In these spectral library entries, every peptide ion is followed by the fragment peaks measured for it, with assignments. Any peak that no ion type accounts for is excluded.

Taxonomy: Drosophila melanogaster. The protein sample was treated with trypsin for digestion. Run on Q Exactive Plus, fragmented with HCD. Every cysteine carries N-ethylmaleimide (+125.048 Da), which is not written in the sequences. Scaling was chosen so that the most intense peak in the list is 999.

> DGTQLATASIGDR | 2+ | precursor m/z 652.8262
- 101.071 (206) (imm(Q))
- 112.087 (48) (imm(R-NH3))
- 175.119 (344) (y1)
- 256.093 (327) (b3-H2O)
- 273.120 (51) (y2-NH3)
- 274.103 (165) (b3)
- 347.168 (117) (y3)
- 384.152 (250) (b4-H2O)
- 402.162 (104) (b4)
- 460.251 (68) (y4)
- 497.235 (121) (b5-H2O)
- 507.273 (170) (y10-H2O^2)
- 515.248 (91) (b5)
- 547.284 (266) (y5)
- 568.273 (62) (b6-H2O)
- 618.318 (226) (y6)
- 719.369 (652) (y7)
- 790.405 (999) (y8)
- 903.489 (507) (y9)
- 1031.550 (113) (y10)
Assignment confidence: secure

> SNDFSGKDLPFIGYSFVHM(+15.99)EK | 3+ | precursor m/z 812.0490
- 171.113 (88) (int IG)
- 183.150 (60) (int LP-CO)
- 202.082 (183) (b2)
- 211.144 (118) (int LP)
- 217.134 (156) (int PF-CO)
- 235.108 (65) (int FS)
- 245.129 (148) (int PF)
- 258.145 (62) (y2-H2O)
- 300.083 (71) (b3-NH3)
- 317.109 (377) (b3)
- 330.166 (77) (y5^2)
- 423.192 (171) (y3)
- 447.213 (143) (y7^2)
- 464.177 (82) (b4)
- 496.252 (127) (y4-CH4SO)
- 522.740 (73) (b10-NH3^2)
- 528.746 (111) (y8^2)
- 531.249 (228) (b10^2)
- 557.257 (125) (y9^2)
- 560.250 (354) (y4)
- 595.322 (58) (y5-CH4SO)
- 604.782 (147) (b11^2)
- 613.798 (118) (y10^2)
- 659.319 (171) (y5)
- 689.836 (75) (b13^2)
- 690.340 (78) (b13^2 iso1)
- 735.857 (211) (y12^2)
- 742.389 (97) (y6-CH4SO)
- 806.383 (354) (y6)
- 829.422 (174) (y7-CH4SO)
- 851.353 (132) (b8)
- 893.418 (516) (y7)
- 905.456 (293) (y15-NH3^2)
- 942.468 (56) (y16^2)
- 953.995 (108) (y17-CH4SO^2)
- 964.438 (561) (b9)
- 985.992 (128) (y17^2)
- 992.486 (107) (y8-CH4SO)
- 1049.505 (418) (y9-CH4SO)
- 1056.481 (222) (y8)
- 1095.494 (57) (y9-H2O)
- 1113.503 (999) (y9)
- 1117.036 (95) (y19^2)
- 1162.592 (79) (y10-CH4SO)
- 1180.564 (55) (a11)
- 1208.559 (591) (b11)
- 1226.589 (210) (y10)
- 1321.641 (102) (b12)
- 1373.658 (78) (y11)
- 1378.668 (79) (b13)
- 1379.665 (131) (b13 iso1)
- 1406.711 (65) (y12-CH4SO)
- 1470.709 (105) (y12)
Assignment confidence: secure

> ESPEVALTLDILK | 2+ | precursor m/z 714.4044
- 129.102 (170) (y1-H2O)
- 130.086 (82) (y1-NH3)
- 147.113 (227) (y1)
- 189.087 (110) (a2)
- 199.071 (110) (b2-H2O)
- 217.082 (78) (b2)
- 260.197 (108) (y2)
- 296.124 (161) (b3-H2O)
- 326.171 (388) (int PEV)
- 373.281 (99) (y3)
- 397.208 (138) (int PEVA)
- 425.167 (292) (b4-H2O)
- 488.308 (108) (y4)
- 510.292 (58) (int PEVAL)
- 524.234 (119) (b5-H2O)
- 542.246 (51) (b5)
- 595.275 (51) (b6-H2O)
- 597.363 (122) (y11-H2O^2)
- 601.394 (114) (y5)
- 606.366 (999) (y11^2)
- 702.440 (400) (y6)
- 815.523 (443) (y7)
- 868.550 (130) (y8-H2O)
- 886.561 (898) (y8)
- 985.629 (557) (y9)
- 1114.669 (173) (y10)
- 1211.726 (156) (y11)
Assignment confidence: secure

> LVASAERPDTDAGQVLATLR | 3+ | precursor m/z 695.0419
- 171.113 (14) (int VA)
- 175.119 (51) (y1)
- 185.165 (414) (a2)
- 186.087 (15) (int GQ)
- 187.144 (19) (int TL-CO)
- 197.129 (12) (int TL-H2O)
- 213.160 (222) (b2)
- 215.139 (17) (int TL)
- 228.134 (22) (int QV)
- 284.197 (35) (b3)
- 296.125 (12) (int PDT-H2O)
- 314.136 (11) (int PDT)
- 389.251 (27) (y3)
- 460.288 (74) (y4)
- 573.372 (160) (y5)
- 613.805 (14) (b12^2)
- 672.440 (98) (y6)
- 706.346 (25) (b14^2)
- 727.410 (12) (b7)
- 755.880 (16) (b15^2)
- 756.910 (34) (y14^2)
- 800.501 (20) (y7)
- 821.433 (44) (y15^2)
- 856.948 (79) (y16^2)
- 857.523 (44) (y8)
- 891.955 (12) (y17-NH3^2)
- 900.466 (228) (y17^2)
- 926.980 (55) (y18-H2O^2)
- 927.476 (74) (y18-NH3^2)
- 928.558 (41) (y9)
- 935.985 (999) (y18^2)
- 985.521 (85) (y19^2)
- 1144.630 (30) (y11)
- 1155.569 (24) (b11)
- 1226.601 (15) (b12)
- 1283.625 (27) (b13)
- 1356.711 (20) (y13)
- 1411.680 (18) (b14)
Assignment confidence: secure

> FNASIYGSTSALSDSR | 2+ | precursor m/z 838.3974
- 120.081 (265) (imm(F))
- 136.076 (74) (imm(Y))
- 157.109 (35) (y1-H2O)
- 158.093 (38) (y1-NH3)
- 159.077 (29) (int AS)
- 175.119 (142) (y1)
- 185.129 (35) (int AL)
- 186.088 (56) (int NA)
- 201.124 (33) (int SI)
- 234.124 (36) (a2)
- 245.093 (37) (b2-NH3)
- 262.119 (404) (b2)
- 262.151 (216) (y2)
- 333.156 (240) (b3)
- 386.205 (29) (int NASI)
- 402.178 (245) (b4-H2O)
- 403.161 (34) (b4-NH3)
- 420.189 (91) (b4)
- 464.210 (90) (y4)
- 505.279 (44) (a5)
- 515.262 (115) (b5-H2O)
- 533.274 (36) (b5)
- 577.296 (45) (y5)
- 648.335 (49) (y6)
- 735.364 (111) (y7)
- 836.410 (137) (y8)
- 923.442 (113) (y9)
- 962.460 (33) (y10-H2O)
- 980.465 (702) (y10)
- 1125.521 (53) (y11-H2O)
- 1143.528 (999) (y11)
- 1256.609 (198) (y12)
- 1343.643 (175) (y13)
- 1414.679 (150) (y14)
Assignment confidence: secure